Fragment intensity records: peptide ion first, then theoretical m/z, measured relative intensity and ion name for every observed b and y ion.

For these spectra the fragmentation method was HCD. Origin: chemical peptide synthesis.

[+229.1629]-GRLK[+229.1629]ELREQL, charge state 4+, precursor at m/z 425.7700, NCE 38
• 132.102 ... 35 (y(1))
• 222.150 ... 38 (b(2)++)
• 260.160 ... 3 (y(2))
• 278.692 ... 3 (b(3)++)
• 287.192 ... 12 (b(1))
• 305.216 ... 9 (b(4)+++)
• 348.231 ... 100 (b(5)+++)
• 382.234 ... 6 (y(7)+++)
• 385.925 ... 35 (b(6)+++)
• 419.929 ... 3 (y(8)+++)
• 437.959 ... 6 (b(7)+++)
• 480.973 ... 79 (b(8)+++)
• 521.842 ... 9 (b(5)++)
• 523.659 ... 9 (b(9)+++)
• 545.304 ... 24 (y(4))
• 556.377 ... 12 (b(3))
• 572.848 ... 29 (y(7)++)
• 578.384 ... 12 (b(6)++)
• 629.390 ... 18 (y(8)++)
• 658.388 ... 32 (y(5))
• 787.431 ... 15 (y(6))

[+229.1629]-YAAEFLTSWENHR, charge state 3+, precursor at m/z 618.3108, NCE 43
• 175.119 ... 39 (y(1))
• 312.178 ... 7 (y(2))
• 393.234 ... 12 (b(1))
• 426.221 ... 16 (y(3))
• 464.271 ... 28 (b(2))
• 535.308 ... 41 (b(3))
• 555.263 ... 15 (y(4))
• 664.350 ... 100 (b(4))
• 741.343 ... 15 (y(5))
• 811.419 ... 36 (b(5))
• 828.375 ... 18 (y(6))
• 924.503 ... 5 (b(6))
• 929.422 ... 22 (y(7))

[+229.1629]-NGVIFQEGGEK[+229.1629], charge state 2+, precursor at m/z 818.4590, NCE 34
• 344.213 ... 28 (b(1))
• 376.276 ... 47 (y(1))
• 401.235 ... 42 (b(2))
• 500.303 ... 100 (b(3))
• 505.318 ... 10 (y(2))
• 562.340 ... 13 (y(3))
• 613.387 ... 59 (b(4))
• 619.361 ... 54 (y(4))
• 748.404 ... 31 (y(5))
• 760.456 ... 24 (b(5))
• 876.462 ... 19 (y(6))
• 888.514 ... 18 (b(6))
• 1017.557 ... 11 (b(7))
• 1023.531 ... 42 (y(7))
• 1074.578 ... 3 (b(8))
• 1131.600 ... 4 (b(9))
• 1136.615 ... 23 (y(8))
• 1235.683 ... 3 (y(9))
• 1260.642 ... 6 (b(10))
• 1292.705 ... 9 (y(10))

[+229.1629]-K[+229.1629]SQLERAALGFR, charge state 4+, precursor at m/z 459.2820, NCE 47
• 175.119 ... 100 (y(1))
• 294.218 ... 18 (b(1)++)
• 322.187 ... 4 (y(2))
• 337.734 ... 17 (b(2)++)
• 379.209 ... 28 (y(3))
• 395.738 ... 5 (y(7)++)
• 400.920 ... 7 (b(6)+++)
• 401.763 ... 56 (b(3)++)
• 424.599 ... 2 (b(7)+++)
• 448.278 ... 1 (b(8)+++)
• 458.305 ... 18 (b(4)++)
• 460.259 ... 2 (y(8)++)
• 492.293 ... 20 (y(4))
• 516.801 ... 2 (y(9)++)
• 522.826 ... 18 (b(5)++)
• 563.330 ... 20 (y(5))
• 587.428 ... 3 (b(1))
• 600.877 ... 2 (b(6)++)
• 624.346 ... 4 (y(11)++)
• 634.367 ... 22 (y(6))
• 636.395 ... 3 (b(7)++)
• 802.519 ... 2 (b(3))
• 1044.645 ... 1 (b(5))

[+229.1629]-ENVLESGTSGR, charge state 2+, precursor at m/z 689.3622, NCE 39
• 175.119 ... 52 (y(1))
• 232.140 ... 13 (y(2))
• 319.172 ... 12 (y(3))
• 359.213 ... 70 (b(1))
• 420.220 ... 5 (y(4))
• 473.256 ... 77 (b(2))
• 477.242 ... 15 (y(5))
• 564.274 ... 85 (y(6))
• 572.324 ... 100 (b(3))
• 685.408 ... 74 (b(4))
• 693.316 ... 28 (y(7))
• 806.400 ... 47 (y(8))
• 814.451 ... 64 (b(5))
• 901.483 ... 19 (b(6))
• 905.469 ... 21 (y(9))
• 958.504 ... 19 (b(7))
• 1019.512 ... 43 (y(10))
• 1059.552 ... 11 (b(8))
• 1146.584 ... 5 (b(9))
• 1203.605 ... 16 (b(10))

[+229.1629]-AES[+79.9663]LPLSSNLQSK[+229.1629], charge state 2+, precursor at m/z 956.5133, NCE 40
• 301.207 ... 92 (b(1))
• 376.276 ... 85 (y(1))
• 430.250 ... 100 (b(2))
• 463.308 ... 79 (y(2))
• 591.366 ... 46 (y(3))
• 704.450 ... 25 (y(4))
• 818.493 ... 14 (y(5))
• 905.525 ... 18 (y(6))
• 920.469 ... 2 (b(6))
• 992.557 ... 24 (y(7))
• 1105.641 ... 4 (y(8))
• 1202.694 ... 41 (y(9))
• 1315.778 ... 6 (y(10))

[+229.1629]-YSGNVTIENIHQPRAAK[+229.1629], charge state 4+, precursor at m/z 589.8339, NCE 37
• 346.212 ... 5 (y(7)+++)
• 376.276 ... 6 (y(1))
• 386.256 ... 13 (y(5)++)
• 393.234 ... 6 (b(1))
• 421.921 ... 2 (y(9)+++)
• 447.313 ... 2 (y(2))
• 450.285 ... 15 (y(6)++)
• 464.935 ... 2 (y(10)+++)
• 480.266 ... 7 (b(2))
• 502.630 ... 1 (y(11)+++)
• 518.350 ... 4 (y(3))
• 518.814 ... 51 (y(7)++)
• 536.312 ... 2 (y(12)+++)
• 537.287 ... 19 (b(3))
• 575.356 ... 18 (y(8)++)
• 632.378 ... 54 (y(9)++)
• 651.330 ... 100 (b(4))
• 696.899 ... 91 (y(10)++)
• 750.398 ... 34 (b(5))
• 753.441 ... 56 (y(11)++)
• 771.504 ... 7 (y(5))
• 803.965 ... 33 (y(12)++)
• 851.446 ... 28 (b(6))
• 899.562 ... 3 (y(6))
• 964.530 ... 3 (b(7))
• 1036.621 ... 3 (y(7))
• 1093.573 ... 2 (b(8))
• 1207.616 ... 3 (b(9))

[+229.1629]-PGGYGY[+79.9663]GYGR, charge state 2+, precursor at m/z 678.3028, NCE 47
• 175.119 ... 100 (y(1))
• 232.140 ... 47 (y(2))
• 327.223 ... 3 (b(1))
• 384.244 ... 30 (b(2))
• 395.204 ... 16 (y(3))
• 441.266 ... 47 (b(3))
• 452.225 ... 26 (y(4))
• 604.329 ... 32 (b(4))
• 661.351 ... 72 (b(5))
• 695.255 ... 6 (y(5))
• 752.276 ... 14 (y(6))
• 904.380 ... 14 (b(6))
• 915.340 ... 7 (y(7))
• 961.402 ... 16 (b(7))
• 972.361 ... 8 (y(8))
• 1029.383 ... 12 (y(9))
• 1181.487 ... 11 (b(9))

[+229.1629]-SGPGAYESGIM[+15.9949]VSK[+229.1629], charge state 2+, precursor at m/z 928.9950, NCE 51
• 317.202 ... 100 (b(1))
• 374.224 ... 80 (b(2))
• 376.276 ... 49 (y(1))
• 463.308 ... 38 (y(2))
• 471.276 ... 17 (b(3))
• 528.298 ... 88 (b(4))
• 562.376 ... 15 (y(3))
• 599.335 ... 70 (b(5))
• 762.398 ... 30 (b(6))
• 891.441 ... 22 (b(7))
• 978.473 ... 9 (b(8))
• 1035.495 ... 11 (b(9))

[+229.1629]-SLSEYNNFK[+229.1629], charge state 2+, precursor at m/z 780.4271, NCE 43
• 317.202 ... 100 (b(1))
• 376.276 ... 52 (y(1))
• 430.286 ... 45 (b(2))
• 517.318 ... 40 (b(3))
• 523.344 ... 24 (y(2))
• 637.387 ... 13 (y(3))
• 646.361 ... 52 (b(4))
• 751.430 ... 9 (y(4))
• 809.424 ... 13 (b(5))
• 914.493 ... 5 (y(5))
• 923.467 ... 13 (b(6))
• 1037.510 ... 6 (b(7))
• 1043.536 ... 2 (y(6))
• 1130.568 ... 2 (y(7))

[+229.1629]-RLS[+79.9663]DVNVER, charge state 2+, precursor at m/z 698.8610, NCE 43
• 175.119 ... 100 (y(1))
• 304.162 ... 5 (y(2))
• 386.271 ... 16 (b(1))
• 391.194 ... 2 (b(4)++)
• 403.230 ... 3 (y(3))
• 497.750 ... 1 (b(6)++)
• 499.355 ... 1 (b(2))
• 517.273 ... 4 (y(4))
• 616.341 ... 34 (y(5))
• 731.368 ... 4 (y(6))

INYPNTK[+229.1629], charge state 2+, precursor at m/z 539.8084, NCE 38
• 228.134 ... 75 (b(2))
• 344.713 ... 46 (y(4)++)
• 376.276 ... 17 (y(1))
• 391.198 ... 5 (b(3))
• 426.245 ... 13 (y(5)++)
• 477.323 ... 25 (y(2))
• 591.366 ... 36 (y(3))
• 688.419 ... 100 (y(4))
• 851.482 ... 10 (y(5))
• 965.525 ... 1 (y(6))

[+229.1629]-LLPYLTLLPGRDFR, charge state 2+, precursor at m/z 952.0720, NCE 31
• 175.119 ... 9 (y(1))
• 322.187 ... 100 (y(2))
• 343.254 ... 40 (b(1))
• 437.214 ... 9 (y(3))
• 456.338 ... 63 (b(2))
• 553.391 ... 2 (b(3))
• 716.454 ... 5 (b(4))
• 724.406 ... 17 (y(12)++)
• 733.968 ... 1 (b(11)++)
• 747.390 ... 14 (y(6))
• 791.482 ... 7 (b(12)++)
• 829.539 ... 7 (b(5))
• 860.474 ... 5 (y(7))
• 865.016 ... 6 (b(13)++)
• 930.586 ... 22 (b(6))
• 973.558 ... 3 (y(8))
• 1043.670 ... 6 (b(7))
• 1074.605 ... 7 (y(9))
• 1156.754 ... 15 (b(8))
• 1187.690 ... 4 (y(10))
• 1350.753 ... 2 (y(11))
• 1447.806 ... 37 (y(12))
• 1466.930 ... 4 (b(11))
• 1581.957 ... 56 (b(12))
• 1729.025 ... 4 (b(13))